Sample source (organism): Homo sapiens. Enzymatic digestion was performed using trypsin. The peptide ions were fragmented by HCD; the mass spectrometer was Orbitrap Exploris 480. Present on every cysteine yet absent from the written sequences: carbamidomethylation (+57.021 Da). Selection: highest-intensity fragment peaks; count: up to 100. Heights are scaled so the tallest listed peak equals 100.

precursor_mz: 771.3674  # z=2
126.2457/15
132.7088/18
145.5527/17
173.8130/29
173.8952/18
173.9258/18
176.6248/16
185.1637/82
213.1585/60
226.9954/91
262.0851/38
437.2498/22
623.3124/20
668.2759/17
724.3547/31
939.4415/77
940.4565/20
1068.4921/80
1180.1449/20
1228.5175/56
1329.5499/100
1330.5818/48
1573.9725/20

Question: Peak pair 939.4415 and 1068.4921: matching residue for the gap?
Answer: It works out to 129.0506, which fits glutamate (E) (residue mass 129.0426).

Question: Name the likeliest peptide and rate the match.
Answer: IVTCETNTGEVYR (secure)

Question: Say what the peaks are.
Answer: a2 = 185.1637 | b2 = 213.1585 | internal-TC = 262.0851 | y3 = 437.2498 | y5 = 623.3124 | y6 = 724.3547 | y8 = 939.4415 | y9 = 1068.4921 | y10 = 1228.5175 | y11 = 1329.5499

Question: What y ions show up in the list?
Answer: y3, y5, y6, y8, y9, y10 and y11.

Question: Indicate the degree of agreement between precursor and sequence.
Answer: Theoretical m/z = 771.3669, thus error = +0.7 ppm.